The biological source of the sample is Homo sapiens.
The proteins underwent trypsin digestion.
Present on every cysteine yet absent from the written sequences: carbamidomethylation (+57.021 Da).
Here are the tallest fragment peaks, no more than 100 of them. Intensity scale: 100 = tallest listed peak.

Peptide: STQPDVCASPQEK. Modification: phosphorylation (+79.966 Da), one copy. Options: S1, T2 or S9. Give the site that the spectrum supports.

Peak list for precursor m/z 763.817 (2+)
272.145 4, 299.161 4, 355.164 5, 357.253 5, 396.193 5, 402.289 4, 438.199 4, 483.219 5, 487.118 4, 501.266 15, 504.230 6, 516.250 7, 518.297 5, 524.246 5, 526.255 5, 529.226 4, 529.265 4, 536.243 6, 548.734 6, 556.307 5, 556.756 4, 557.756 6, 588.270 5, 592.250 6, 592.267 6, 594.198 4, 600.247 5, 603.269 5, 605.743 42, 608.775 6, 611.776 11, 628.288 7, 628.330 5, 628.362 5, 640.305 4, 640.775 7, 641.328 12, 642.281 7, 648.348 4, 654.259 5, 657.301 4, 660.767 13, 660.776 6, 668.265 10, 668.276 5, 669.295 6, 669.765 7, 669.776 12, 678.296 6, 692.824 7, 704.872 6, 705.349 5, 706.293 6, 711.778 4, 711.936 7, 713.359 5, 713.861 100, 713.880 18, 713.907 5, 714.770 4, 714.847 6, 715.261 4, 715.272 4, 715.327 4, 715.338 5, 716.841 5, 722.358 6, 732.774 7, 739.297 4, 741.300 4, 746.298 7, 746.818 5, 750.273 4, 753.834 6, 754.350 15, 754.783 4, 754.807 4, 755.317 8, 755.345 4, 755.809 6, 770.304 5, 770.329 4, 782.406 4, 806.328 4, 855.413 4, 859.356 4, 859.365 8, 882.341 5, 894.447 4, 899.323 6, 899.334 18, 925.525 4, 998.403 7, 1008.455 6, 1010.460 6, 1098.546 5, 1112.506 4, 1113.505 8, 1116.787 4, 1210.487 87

The observation of y10 2+ at 605.743, y7 at 899.334 and y10 at 1210.487 is consistent with S9 and inconsistent with T2. S9 accounts for y10 2+ at 605.743, y7 at 899.334 and y10 at 1210.487, which S1 cannot do. With the modification at S9, the peptide reads STQPDVCAS(+79.97)PQEK.

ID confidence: 0.99
Peak identities: y10 = 1210.487 | y10 2+ = 605.743 | y7 = 899.334 | y4 = 501.266 | y11-H2O 2+ = 660.767 | y11 2+ = 669.776 | y6-H3PO4 = 641.328 | y5 = 668.265 | b8 = 859.365 | b6 = 628.288 | y8 = 998.403 | b7-H2O = 770.304 | b4-H2O = 396.193 | internal PQE = 355.164 | y6 = 739.297 | precursor-H2O 2+ = 754.807 | y10-H3PO4 = 1112.506 | y12-NH3 2+ = 711.778 | b5 = 529.226 | y10-H3PO4 2+ = 556.756